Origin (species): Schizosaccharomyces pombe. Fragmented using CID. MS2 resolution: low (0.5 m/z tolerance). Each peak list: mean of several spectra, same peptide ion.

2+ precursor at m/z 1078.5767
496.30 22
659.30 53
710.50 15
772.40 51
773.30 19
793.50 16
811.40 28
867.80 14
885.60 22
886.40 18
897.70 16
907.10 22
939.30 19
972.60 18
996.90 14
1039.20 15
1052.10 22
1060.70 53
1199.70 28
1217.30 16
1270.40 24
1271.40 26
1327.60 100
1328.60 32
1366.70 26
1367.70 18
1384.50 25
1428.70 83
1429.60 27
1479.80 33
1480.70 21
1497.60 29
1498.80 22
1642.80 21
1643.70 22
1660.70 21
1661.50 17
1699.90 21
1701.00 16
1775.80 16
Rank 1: IVMIGTLTGAQWLIYDSFK
Chance of being right: 99%
Calculated mass: 2155.1387 Da
Intensity explained: 75%
Bonds covered: 13 of 18
Taxon: Schizosaccharomyces pombe
Order not shown by the fragments: I1-V2, T6-L7, Q11-W12, S17-K19
Fragment annotation: y5 (659.30), y6 (772.40), y7 (885.60), y9 (1199.70), y10 (1270.40), y11 (1327.60), y12 (1428.70), y14 (1642.80), y15 (1699.90), y16 2+ (907.10), y17 2+ (972.60), b13 (1384.50), b14 (1497.60), b15 (1660.70), b16 (1775.80), b7-H2O (710.50), b8-H2O (811.40), b13-H2O (1366.70), b14-H2O (1479.80), y4 or b5-H2O (496.30), y6 M+1 (773.30), y11 M+1 (1328.60), y12 M+1 (1429.60), b14-H2O M+1 (1480.70), y14 M+1 (1643.70), b15 M+1 (1661.50), y15 M+1 (1701.00)